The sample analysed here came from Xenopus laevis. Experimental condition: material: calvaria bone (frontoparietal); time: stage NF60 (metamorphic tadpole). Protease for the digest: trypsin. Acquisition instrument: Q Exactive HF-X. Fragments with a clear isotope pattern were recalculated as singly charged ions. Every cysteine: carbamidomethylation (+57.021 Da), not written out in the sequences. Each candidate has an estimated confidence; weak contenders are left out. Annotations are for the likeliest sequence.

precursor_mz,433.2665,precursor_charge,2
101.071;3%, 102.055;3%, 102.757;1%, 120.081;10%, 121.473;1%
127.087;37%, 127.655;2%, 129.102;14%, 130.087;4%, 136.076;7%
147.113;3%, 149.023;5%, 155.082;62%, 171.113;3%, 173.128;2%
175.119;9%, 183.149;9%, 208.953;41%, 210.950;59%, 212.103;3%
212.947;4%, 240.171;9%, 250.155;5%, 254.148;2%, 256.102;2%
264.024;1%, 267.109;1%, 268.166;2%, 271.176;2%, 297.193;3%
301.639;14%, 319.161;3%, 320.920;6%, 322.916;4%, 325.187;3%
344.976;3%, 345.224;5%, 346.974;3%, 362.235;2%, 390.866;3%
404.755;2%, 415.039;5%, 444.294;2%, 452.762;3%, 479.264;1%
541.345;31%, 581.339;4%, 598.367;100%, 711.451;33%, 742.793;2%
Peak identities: 598.367 (y6) | 155.082 (b2) | 127.087 (a2) | 711.451 (y7) | 541.345 (y5) | 175.119 (y1) | 240.171 (a3) | 250.155 (b3-H2O) | 345.224 (y3) | 581.339 (y6-NH3) | 297.193 (a4) | 325.187 (b4) | 171.113 (int. IG) | 404.755 (y8 2+) | 268.166 (b3) | 444.294 (y4) | 254.148 (int. GPV) | 271.176 (y5 2+)
Candidate: GPIGPVGLR [99%]
Cleavages seen: 7 of 8; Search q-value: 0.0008; Measured neutral mass: 864.518 Da; Residues the ladder does not order: G7-L8